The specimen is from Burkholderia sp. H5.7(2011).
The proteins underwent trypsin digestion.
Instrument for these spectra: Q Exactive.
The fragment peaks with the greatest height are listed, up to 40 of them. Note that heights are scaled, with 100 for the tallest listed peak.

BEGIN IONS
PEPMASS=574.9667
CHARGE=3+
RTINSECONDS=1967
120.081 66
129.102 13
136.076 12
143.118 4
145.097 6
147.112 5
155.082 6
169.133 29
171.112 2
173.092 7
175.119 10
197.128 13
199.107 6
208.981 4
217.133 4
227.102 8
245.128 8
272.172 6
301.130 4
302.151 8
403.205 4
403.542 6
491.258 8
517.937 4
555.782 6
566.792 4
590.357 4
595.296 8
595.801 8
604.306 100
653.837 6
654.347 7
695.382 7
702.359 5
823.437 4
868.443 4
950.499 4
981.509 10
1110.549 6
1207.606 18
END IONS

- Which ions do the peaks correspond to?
  120.081: imm. F, 145.097: a2, 155.082: b2-H2O, 169.133: PV-CO internal, 173.092: b2, 175.119: y1, 197.128: PV internal, 199.107: PE-CO internal, 217.133: FP-CO internal, 227.102: PE internal, 245.128: FP internal, 302.151: b3-H2O, 491.258: y9++, 555.782: y10++, 595.296: y11-H2O++, 595.801: y11-NH3++, 604.306: y11++, 653.837: y12++, 695.382: y6, 702.359: y13++, 823.437: y7, 981.509: y9, 1110.549: y10, 1207.606: y11

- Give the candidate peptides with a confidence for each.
  ATFPVPEGTQSGKTFR
P(correct): 99%

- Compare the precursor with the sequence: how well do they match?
  theoretical_mz=574.9652; error=+2.7 ppm.

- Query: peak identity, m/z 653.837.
  m/z 653.837 is labelled y12++, which refers to the last 12 residues (VPEGTQSGKTFR), charge 2+.

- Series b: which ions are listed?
  b2.

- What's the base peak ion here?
  m/z 604.306 is assigned as y11++, that is, the last 11 residues (PEGTQSGKTFR), charge 2+.